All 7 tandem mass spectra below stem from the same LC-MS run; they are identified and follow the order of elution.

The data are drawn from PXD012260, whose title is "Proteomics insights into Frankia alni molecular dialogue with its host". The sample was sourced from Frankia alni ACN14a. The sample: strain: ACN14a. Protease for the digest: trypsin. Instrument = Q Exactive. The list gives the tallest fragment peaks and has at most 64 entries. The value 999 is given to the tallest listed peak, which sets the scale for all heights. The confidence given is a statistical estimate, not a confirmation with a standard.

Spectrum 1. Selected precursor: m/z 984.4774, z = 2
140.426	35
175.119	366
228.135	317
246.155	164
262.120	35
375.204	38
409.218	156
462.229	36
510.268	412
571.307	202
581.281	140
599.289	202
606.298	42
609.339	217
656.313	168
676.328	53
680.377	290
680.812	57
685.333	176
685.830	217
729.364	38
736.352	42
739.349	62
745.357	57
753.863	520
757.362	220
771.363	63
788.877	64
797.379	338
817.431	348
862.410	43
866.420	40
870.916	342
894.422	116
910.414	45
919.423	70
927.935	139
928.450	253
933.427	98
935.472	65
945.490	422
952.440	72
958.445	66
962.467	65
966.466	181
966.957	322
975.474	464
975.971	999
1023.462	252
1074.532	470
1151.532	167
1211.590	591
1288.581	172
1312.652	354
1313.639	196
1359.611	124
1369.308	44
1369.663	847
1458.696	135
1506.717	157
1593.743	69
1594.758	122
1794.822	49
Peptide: LNFSHGTHEQHAVTYAR - 0.99
Protein match: Pyruvate kinase (pykA, Q0RH54)
Species: Frankia alni
Labelled peaks: y1 = 175.12, b2 = 228.14, y2 = 246.16, int. NF = 262.12, b3 = 375.20, y3 = 409.22, b4 = 462.23, y4 = 510.27, b5-H2O = 581.28, b5 = 599.29, y10(2+) = 606.30, y5 = 609.34, b6 = 656.31, y12-H2O(2+) = 676.33, y6 = 680.38, y12(2+) = 685.33, y12(2+)+i = 685.83, a7 = 729.36, b7-H2O = 739.35, y13-NH3(2+) = 745.36, y13(2+) = 753.86, b7 = 757.36, b14-H2O(2+) = 771.36, y14(2+) = 797.38, y7 = 817.43, y15-NH3(2+) = 862.41, a8 = 866.42, y15(2+) = 870.92, b8 = 894.42, y16-NH3(2+) = 919.42, y16(2+) = 927.94, y8 = 945.49, prec-H2O(2+) = 975.47, prec-NH3(2+) = 975.97, b9 = 1023.46, y9 = 1074.53, b10 = 1151.53, y10 = 1211.59, b11 = 1288.58, y11 = 1312.65, b12 = 1359.61, y12 = 1369.66, b13 = 1458.70, y13 = 1506.72, y14 = 1593.74, y14+i = 1594.76

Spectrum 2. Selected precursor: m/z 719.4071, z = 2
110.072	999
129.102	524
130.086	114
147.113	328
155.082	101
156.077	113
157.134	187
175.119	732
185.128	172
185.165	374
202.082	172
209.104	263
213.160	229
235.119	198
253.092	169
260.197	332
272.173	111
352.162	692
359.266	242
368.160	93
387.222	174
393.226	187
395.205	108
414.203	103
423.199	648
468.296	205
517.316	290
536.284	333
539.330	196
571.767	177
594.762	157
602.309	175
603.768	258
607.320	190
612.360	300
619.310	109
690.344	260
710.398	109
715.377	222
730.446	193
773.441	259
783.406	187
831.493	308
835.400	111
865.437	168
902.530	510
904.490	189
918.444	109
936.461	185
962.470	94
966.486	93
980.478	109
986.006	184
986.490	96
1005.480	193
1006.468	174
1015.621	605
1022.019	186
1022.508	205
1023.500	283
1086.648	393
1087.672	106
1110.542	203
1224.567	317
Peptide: VDHALATGNTVVLK - 0.99
Protein match: Aldehyde dehydrogenase, an ethanol-utilization protein (Second step) (FRAAL2632, Q0RMH3)
Species: Frankia alni
Labelled peaks: imm. H = 110.07, y1-H2O = 129.10, y1-NH3 = 130.09, y1 = 147.11, int. AL-CO = 157.13, int. AL = 185.13, int. VL-CO = 185.17, int. HA = 209.10, int. VL = 213.16, int. DH = 253.09, y2 = 260.20, b3 = 352.16, y3 = 359.27, int. HALA = 393.23, a4 = 395.21, b4 = 423.20, b5 = 536.28, b6 = 607.32, y12(2+) = 612.36, prec-H2O(2+) = 710.40, y7 = 730.45, y8 = 831.49, y9 = 902.53, b10-H2O = 962.47, b10 = 980.48, y10 = 1015.62, y11 = 1086.65

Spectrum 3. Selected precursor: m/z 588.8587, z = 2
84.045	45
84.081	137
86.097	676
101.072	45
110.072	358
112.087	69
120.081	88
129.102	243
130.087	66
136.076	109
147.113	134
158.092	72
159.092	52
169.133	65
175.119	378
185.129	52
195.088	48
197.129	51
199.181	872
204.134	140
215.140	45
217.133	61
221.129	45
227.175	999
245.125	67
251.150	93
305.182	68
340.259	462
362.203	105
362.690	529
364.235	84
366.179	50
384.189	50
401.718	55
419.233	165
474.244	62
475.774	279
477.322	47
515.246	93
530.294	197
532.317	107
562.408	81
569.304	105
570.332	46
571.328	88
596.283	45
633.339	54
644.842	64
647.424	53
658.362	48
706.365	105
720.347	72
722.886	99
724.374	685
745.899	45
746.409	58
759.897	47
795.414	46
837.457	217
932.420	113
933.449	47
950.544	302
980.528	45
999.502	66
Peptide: LILLHGPAGTGK - 0.99
Protein match: ATPase (FRAAL2341, Q0RN99)
Species: Frankia alni
Labelled peaks: imm. K-NH3 = 84.08, imm. L/I = 86.10, imm. H = 110.07, y1-H2O = 129.10, y1-NH3 = 130.09, y1 = 147.11, int. HG = 195.09, a2 = 199.18, y2 = 204.13, b2 = 227.18, int. LH = 251.15, y3 = 305.18, b3 = 340.26, y4 = 362.20, y8(2+) = 362.69, int. LLH = 364.24, int. PAGTG = 384.19, y9(2+) = 419.23, y10(2+) = 475.77, int. ILLH = 477.32, y6 = 530.29, y11(2+) = 532.32, y7-H2O = 569.30, b6 = 647.42, y8-H2O = 706.37, y8 = 724.37, y9 = 837.46, y10 = 950.54

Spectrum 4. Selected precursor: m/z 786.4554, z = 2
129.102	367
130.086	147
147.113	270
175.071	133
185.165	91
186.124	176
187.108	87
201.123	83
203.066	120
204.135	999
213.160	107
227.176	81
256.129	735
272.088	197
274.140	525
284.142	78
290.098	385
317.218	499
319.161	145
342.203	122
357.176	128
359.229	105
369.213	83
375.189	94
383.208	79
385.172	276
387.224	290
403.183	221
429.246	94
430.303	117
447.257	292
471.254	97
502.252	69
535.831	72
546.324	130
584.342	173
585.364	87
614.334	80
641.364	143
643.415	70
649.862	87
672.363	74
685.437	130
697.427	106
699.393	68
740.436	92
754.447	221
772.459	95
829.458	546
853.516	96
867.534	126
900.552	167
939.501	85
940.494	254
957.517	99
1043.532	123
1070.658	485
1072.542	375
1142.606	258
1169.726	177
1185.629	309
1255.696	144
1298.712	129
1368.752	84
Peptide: SDSLVGLKENVIIGK - 0.99
Protein match: DNA-directed RNA polymerase subunit beta' (rpoC, Q0RRS9)
Species: Frankia alni
Labelled peaks: y1-H2O = 129.10, y1-NH3 = 130.09, y1 = 147.11, a2 = 175.07, int. LV-CO = 185.17, y2-H2O = 186.12, y2-NH3 = 187.11, int. SL = 201.12, b2 = 203.07, y2 = 204.14, int. LV = 213.16, int. II = 227.18, b3-H2O = 272.09, b3 = 290.10, y3 = 317.22, a4 = 375.19, b4-H2O = 385.17, b4 = 403.18, y4 = 430.30, int. KENV = 471.25, b5 = 502.25, y10(2+) = 535.83, y11(2+) = 585.36, y6 = 643.42, b7 = 672.36, y7-H2O = 754.45, y7 = 772.46, y8 = 900.55, b10 = 1043.53, y10 = 1070.66, b11 = 1142.61, y11 = 1169.73, b12 = 1255.70
Further peaks fit a co-eluting peptide: SSVLLDQPWVKDGK/2 at m/z 786.42, with b3 = 274.14, y3 = 319.16, b4 = 387.22, y4 = 447.26, y5 = 546.32, y7 = 829.46, y8 = 957.52, y9 = 1072.54, y10 = 1185.63, y11 = 1298.71

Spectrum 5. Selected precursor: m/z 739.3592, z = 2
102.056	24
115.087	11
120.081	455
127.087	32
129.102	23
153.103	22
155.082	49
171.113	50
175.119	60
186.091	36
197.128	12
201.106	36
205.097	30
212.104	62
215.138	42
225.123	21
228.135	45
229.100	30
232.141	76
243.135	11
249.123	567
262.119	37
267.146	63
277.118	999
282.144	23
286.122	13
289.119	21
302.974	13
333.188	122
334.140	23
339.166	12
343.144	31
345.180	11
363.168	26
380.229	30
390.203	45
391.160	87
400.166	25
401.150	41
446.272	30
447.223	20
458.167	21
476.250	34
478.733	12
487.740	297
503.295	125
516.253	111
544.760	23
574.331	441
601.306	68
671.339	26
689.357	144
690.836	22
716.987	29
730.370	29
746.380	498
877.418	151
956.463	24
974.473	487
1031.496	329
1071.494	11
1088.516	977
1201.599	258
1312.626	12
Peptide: FEIGGPMGDAGLTGR - 0.99
Protein match: S-adenosylmethionine synthase (metK, Q0RF87)
Species: Frankia alni
Labelled peaks: imm. E = 102.06, imm. F = 120.08, int. GP-CO = 127.09, int. GP = 155.08, int. IG = 171.11, y1 = 175.12, int. LT-H2O = 197.13, int. PM-CO = 201.11, int. GGP = 212.10, int. LT = 215.14, int. EI-H2O = 225.12, int. IGG = 228.14, int. PM = 229.10, y2 = 232.14, int. EI = 243.14, a2 = 249.12, b2 = 277.12, int. GPM = 286.12, y3 = 333.19, int. GGPM = 343.14, y7(2+) = 345.18, b3 = 390.20, int. PMGD = 401.15, y4 = 446.27, b4 = 447.22, y10-H2O(2+) = 478.73, y10(2+) = 487.74, y5 = 503.30, y11(2+) = 516.25, y12(2+) = 544.76, y6 = 574.33, y7 = 689.36, y8 = 746.38, y9 = 877.42, y10-H2O = 956.46, y10 = 974.47, y11 = 1031.50, y12-NH3 = 1071.49, y12 = 1088.52, y13 = 1201.60, y14-H2O = 1312.63

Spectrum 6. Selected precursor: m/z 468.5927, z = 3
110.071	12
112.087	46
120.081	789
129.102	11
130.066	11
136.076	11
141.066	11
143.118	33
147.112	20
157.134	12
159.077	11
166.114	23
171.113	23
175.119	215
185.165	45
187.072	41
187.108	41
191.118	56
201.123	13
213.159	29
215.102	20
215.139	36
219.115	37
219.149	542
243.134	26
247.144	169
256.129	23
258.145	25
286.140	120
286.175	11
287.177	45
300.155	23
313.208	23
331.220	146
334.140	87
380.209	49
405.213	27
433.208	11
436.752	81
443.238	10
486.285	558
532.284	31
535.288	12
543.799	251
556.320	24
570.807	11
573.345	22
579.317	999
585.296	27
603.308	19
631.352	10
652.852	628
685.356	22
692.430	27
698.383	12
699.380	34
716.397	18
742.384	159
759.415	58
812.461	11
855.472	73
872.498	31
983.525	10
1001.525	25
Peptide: VFADVLGELERR - 0.99
Protein match: Uncharacterized protein (FRAAL1466, Q0RQQ1)
Species: Frankia alni
Labelled peaks: imm. R-NH3 = 112.09, imm. F = 120.08, int. LG-CO = 143.12, int. AD-CO = 159.08, y2(2+) = 166.11, int. LG = 171.11, y1 = 175.12, int. VL-CO = 185.17, int. AD = 187.07, int. DV-CO = 187.11, int. FA-CO = 191.12, int. VL = 213.16, int. DV = 215.10, int. EL-CO = 215.14, int. FA = 219.12, a2 = 219.15, int. EL = 243.13, b2 = 247.14, int. ADV = 286.14, y4(2+) = 287.18, int. LGE = 300.16, y2-H2O = 313.21, y2 = 331.22, int. FAD = 334.14, y6(2+) = 380.21, a4 = 405.21, b4 = 433.21, y7(2+) = 436.75, y3-NH3 = 443.24, y8(2+) = 486.29, y9-NH3(2+) = 535.29, y9(2+) = 543.80, y4-NH3 = 556.32, y10-NH3(2+) = 570.81, y4 = 573.35, y10(2+) = 579.32, y11(2+) = 652.85, y5-NH3 = 685.36, y6-NH3 = 742.38, y6 = 759.42, y7-NH3 = 855.47, y7 = 872.50

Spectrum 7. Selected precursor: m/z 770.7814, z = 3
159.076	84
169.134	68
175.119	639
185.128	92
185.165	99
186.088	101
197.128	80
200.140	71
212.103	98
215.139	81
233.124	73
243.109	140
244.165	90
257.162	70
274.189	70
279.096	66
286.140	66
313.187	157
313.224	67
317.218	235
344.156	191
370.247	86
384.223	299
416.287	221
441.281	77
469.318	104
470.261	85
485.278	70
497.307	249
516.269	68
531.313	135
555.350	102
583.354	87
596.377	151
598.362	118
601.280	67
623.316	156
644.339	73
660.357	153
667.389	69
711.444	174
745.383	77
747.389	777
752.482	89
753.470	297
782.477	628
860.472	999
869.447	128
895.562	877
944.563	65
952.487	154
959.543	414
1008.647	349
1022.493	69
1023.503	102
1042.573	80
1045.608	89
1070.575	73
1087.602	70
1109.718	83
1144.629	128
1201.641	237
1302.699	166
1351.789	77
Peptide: KAILGDIAILTGGQVISEDVGLK - 0.99
Labelled peaks: int. TG = 159.08, int. AI = 185.13, int. GQ = 186.09, int. LT-H2O = 197.13, b2 = 200.14, int. LT = 215.14, int. GGQ = 243.11, int. LGD = 286.14, b3 = 313.22, y3 = 317.22, int. TGGQ = 344.16, y4 = 416.29, y5 = 531.31, b11(2+) = 555.35, b6 = 598.36, y6 = 660.36, b14-H2O(2+) = 667.39, b7 = 711.44, y7 = 747.39, b8 = 782.48, y8 = 860.47, b9 = 895.56, y9 = 959.54, b10 = 1008.65, y10-NH3 = 1070.58, y10 = 1087.60, y11 = 1144.63, y12 = 1201.64, y13 = 1302.70, b14 = 1351.79